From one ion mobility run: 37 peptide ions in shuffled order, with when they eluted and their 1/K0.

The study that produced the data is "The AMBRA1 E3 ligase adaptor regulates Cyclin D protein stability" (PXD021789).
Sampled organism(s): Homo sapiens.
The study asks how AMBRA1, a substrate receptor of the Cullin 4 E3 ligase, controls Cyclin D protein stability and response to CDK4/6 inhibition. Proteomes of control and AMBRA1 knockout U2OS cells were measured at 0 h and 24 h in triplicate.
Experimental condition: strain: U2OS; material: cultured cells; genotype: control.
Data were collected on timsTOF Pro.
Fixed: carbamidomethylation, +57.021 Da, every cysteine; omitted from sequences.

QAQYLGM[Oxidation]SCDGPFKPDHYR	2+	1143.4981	14.9	1.251
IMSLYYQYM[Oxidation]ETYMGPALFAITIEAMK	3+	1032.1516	42.4	1.228
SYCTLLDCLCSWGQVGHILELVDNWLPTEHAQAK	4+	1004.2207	46.0	1.138
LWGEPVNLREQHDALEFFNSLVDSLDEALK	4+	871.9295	45.0	0.944
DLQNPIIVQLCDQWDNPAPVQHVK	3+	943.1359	29.9	1.012
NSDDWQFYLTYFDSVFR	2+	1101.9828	41.0	1.215
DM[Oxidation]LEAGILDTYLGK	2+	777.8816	27.4	1.049
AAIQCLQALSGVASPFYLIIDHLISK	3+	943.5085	45.5	1.043
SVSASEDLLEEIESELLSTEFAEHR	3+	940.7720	40.6	1.099
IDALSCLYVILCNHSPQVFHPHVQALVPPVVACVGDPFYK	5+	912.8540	39.8	0.985
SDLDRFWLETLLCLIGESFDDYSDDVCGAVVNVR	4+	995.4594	47.1	1.090
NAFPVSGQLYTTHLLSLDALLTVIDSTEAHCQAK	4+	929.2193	40.3	1.111
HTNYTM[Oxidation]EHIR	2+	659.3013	1.7	0.943
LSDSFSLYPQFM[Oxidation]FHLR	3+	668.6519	29.5	0.896
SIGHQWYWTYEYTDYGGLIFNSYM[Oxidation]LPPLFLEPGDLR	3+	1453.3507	41.8	1.230
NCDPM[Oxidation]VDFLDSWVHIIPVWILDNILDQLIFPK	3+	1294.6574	47.3	1.196
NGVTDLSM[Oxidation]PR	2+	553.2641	9.5	0.886
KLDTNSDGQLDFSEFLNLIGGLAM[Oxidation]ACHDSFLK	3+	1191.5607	43.3	1.261
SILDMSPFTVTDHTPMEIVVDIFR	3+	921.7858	44.0	1.022
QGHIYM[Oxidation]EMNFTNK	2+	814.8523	13.7	1.043
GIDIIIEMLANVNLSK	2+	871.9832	42.6	1.166
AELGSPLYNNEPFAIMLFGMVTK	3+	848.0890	42.7	1.098
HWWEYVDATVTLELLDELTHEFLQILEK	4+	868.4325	47.2	1.033
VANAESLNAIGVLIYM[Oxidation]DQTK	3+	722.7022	29.3	0.996
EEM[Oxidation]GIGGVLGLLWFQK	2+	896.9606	37.7	1.117
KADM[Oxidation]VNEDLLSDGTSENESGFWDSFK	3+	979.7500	26.2	1.028
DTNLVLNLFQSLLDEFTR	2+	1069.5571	47.2	1.232
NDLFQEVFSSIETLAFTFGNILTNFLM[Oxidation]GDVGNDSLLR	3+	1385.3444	47.8	1.238
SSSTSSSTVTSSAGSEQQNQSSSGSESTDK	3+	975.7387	5.3	1.050
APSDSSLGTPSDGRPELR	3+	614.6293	12.0	0.887
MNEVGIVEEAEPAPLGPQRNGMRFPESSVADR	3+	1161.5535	26.7	1.137
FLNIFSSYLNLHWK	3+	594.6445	34.7	0.866
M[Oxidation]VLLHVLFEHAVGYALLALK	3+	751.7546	40.7	0.968
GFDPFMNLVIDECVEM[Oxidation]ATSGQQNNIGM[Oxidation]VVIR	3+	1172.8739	37.5	1.127
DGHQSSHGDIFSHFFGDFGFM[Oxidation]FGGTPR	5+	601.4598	33.0	0.911
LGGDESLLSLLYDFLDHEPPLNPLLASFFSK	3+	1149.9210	47.1	1.159
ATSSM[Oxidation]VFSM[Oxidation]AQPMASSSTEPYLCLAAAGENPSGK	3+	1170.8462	30.2	1.113